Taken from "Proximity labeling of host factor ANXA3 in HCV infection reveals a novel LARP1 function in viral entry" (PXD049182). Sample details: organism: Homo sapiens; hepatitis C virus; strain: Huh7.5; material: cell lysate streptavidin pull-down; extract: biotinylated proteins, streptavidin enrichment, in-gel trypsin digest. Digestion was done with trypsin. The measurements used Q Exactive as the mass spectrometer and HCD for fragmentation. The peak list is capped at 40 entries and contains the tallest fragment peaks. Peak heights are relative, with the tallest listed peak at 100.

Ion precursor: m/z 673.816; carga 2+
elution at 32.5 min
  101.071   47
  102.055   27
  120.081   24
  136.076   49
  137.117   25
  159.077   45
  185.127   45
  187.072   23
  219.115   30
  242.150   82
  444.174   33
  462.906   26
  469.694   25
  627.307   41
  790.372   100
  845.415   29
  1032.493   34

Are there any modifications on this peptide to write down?
Yes. To report: a heavy SILAC label on R12.

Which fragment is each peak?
[(101.071, "Q immonium"), (102.055, "E immonium"), (136.076, "Y immonium"), (159.077, "a2"), (185.127, "y1"), (187.072, "b2"), (444.174, "b4"), (627.307, "y6"), (790.372, "y7"), (1032.493, "y9")]

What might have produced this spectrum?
{"DAQELYAAGENR[Label:13C(6)15N(4)]": "99%"}

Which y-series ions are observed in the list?
y1, y6, y7 and y9.

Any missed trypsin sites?
Missed sites: 0.

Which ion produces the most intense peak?
Ion: y7. m/z: 790.372. Corresponds to the last 7 residues (YAAGENR), charge 1+.